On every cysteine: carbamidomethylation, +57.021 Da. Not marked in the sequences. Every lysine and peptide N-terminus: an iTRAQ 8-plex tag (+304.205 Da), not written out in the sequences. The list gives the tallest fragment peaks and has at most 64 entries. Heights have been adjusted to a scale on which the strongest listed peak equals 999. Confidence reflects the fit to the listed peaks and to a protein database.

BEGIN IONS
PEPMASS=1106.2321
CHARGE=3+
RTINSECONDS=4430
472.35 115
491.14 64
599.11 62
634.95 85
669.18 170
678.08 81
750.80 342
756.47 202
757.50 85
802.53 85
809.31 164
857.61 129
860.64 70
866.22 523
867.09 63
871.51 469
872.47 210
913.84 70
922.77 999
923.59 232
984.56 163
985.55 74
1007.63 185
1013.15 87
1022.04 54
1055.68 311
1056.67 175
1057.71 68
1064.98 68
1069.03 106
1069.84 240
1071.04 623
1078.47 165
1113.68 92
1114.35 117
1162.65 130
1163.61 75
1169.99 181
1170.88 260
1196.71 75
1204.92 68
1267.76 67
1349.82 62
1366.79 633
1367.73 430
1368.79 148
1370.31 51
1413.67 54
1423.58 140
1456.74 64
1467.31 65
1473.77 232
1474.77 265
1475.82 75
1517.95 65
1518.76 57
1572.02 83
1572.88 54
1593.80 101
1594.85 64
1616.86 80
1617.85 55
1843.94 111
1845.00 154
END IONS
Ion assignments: no ion series assigned
Proposed sequence: unassigned
Precursor neutral mass: 3315.674 Da

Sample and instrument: Origin (species): Rattus rattus. Sample conditions: material: INS-1E insulinoma cells; strain: INS-1E. The digesting enzyme was trypsin. Fragmentation by CID; spectra measured on LTQ Orbitrap Velos. Fragment tolerance: 0.5 m/z.